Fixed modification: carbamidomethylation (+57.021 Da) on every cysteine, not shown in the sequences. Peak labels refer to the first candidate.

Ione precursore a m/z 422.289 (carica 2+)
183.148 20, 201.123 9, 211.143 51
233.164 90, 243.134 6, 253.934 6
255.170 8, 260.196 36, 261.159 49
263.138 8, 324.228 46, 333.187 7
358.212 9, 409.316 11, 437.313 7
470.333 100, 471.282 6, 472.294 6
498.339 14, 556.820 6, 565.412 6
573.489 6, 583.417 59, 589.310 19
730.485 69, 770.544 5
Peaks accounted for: y(4) 470.333 | a(2) 233.164 | y(6) 730.485 | y(5) 583.417 | LP internal 211.143 | b(2) 261.159 | LPL internal 324.228 | y(2) 260.196 | LP-CO internal 183.148 | FLP internal 358.212 | LPLI internal 437.313
Assignment: IFLPLIK (near certain)
PTMs: none; Chemical formula: C44H74N8O8; Monoisotopic mass: 842.5630 Da; Share of listed intensity explained: 81%; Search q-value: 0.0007; Protein: Uncharacterized protein aq_1612 (aq_1612, O67542); Position in protein: 335-341; Precursor neutral mass: 842.563 Da; Order not shown by the fragments: P4-L5, I6-K7

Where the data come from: Sampled organism(s): Aquifex aeolicus. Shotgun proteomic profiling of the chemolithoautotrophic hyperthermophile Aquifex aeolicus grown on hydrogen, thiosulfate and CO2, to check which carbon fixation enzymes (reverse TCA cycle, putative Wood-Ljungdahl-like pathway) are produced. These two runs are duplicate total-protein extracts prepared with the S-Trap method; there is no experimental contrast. Conditions of this sample: strain: VF5; material: cells; medium: SME mineral medium with thiosulfate under H2/CO2; time: late exponential phase; extract: total protein extract (5% SDS), S-Trap digestion. Digestion was done with trypsin. Fragmentation was carried out by HCD, with Q Exactive as the instrument.